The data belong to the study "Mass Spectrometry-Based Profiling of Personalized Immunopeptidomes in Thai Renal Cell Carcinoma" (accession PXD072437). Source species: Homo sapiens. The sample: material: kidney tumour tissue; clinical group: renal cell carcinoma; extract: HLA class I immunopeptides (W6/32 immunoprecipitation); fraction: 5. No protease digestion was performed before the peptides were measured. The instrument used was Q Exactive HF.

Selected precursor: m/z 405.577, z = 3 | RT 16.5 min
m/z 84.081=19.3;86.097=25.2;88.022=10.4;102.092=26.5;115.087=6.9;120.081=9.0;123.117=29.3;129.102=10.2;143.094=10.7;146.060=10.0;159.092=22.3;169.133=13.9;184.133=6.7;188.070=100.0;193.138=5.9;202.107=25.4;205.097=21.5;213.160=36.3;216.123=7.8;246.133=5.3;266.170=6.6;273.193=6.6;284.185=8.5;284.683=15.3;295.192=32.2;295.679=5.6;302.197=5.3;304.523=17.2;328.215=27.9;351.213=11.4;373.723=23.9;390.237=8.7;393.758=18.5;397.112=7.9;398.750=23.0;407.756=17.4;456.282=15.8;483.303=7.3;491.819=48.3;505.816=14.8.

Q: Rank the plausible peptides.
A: RRYPKLPVW
Confidence: 99%

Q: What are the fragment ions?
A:
84.081,imm K-NH3
86.097,imm L/I
159.092,imm W
205.097,y1
351.213,b5++
398.750,b6-H2O++
407.756,b6++
456.282,b7++
505.816,b8++

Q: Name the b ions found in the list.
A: b5, b6, b7 and b8.